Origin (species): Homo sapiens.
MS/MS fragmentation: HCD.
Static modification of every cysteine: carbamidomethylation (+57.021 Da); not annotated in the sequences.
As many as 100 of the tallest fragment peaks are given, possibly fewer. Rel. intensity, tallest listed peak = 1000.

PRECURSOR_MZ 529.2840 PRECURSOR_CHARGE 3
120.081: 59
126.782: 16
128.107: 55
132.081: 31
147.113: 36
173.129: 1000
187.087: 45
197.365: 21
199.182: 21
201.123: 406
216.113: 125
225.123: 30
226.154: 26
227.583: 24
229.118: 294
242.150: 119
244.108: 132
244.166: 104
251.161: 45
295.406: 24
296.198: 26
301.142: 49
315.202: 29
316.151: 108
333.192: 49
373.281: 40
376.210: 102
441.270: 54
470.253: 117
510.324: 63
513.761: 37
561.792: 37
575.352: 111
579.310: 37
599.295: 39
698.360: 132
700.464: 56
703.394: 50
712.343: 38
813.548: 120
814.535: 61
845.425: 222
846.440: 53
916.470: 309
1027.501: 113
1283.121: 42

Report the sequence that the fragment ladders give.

Precursor record: m/z 529.2840 | charge 3+ | neutral mass 1584.830 Da.

y ladder (C-terminus first), start = water + proton (19.018):
y1 147.113: +128.095 = K
y2 333.192: +186.079 = W
y3 470.253: +137.061 = H
y4 599.295: +129.042 = E
y5 698.360: +99.065 = V
y6 845.425: +147.065 = F
y7 916.470: +71.045 = A
From the last y ion up to MH+: 669.37 = a gap, not read here

b ions: N-terminus first, starting mass one proton (1.007):
b2 201.123: +200.116 = a gap (could be L/I + S, or T + V, in either order)
b3 316.151: +115.028 = D

Between the cleavages of b 316.151 and y 916.470, by the precursor mass: 354.22 = a gap, not read here

Putting the steps together: [200.116 Da]D[354.22 Da]AFVEHWK. This is not a full sequence.

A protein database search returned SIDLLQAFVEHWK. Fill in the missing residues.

200.116 Da is SI, whose residues add up to 200.116.
354.22 Da is LLQ, whose residues add up to 354.227.
The peptide's calculated mass is 1584.830 Da.

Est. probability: 0.99
Annotation:
120.081 imm(F)
147.113 y1
173.129 a2
201.123 b2
229.118 internal-ID
242.150 internal-LQ
316.151 b3
333.192 y2
470.253 y3
513.761 y8-H2O^2
579.310 y9^2
599.295 y4
698.360 y5
845.425 y6
916.470 y7
1027.501 y8-NH3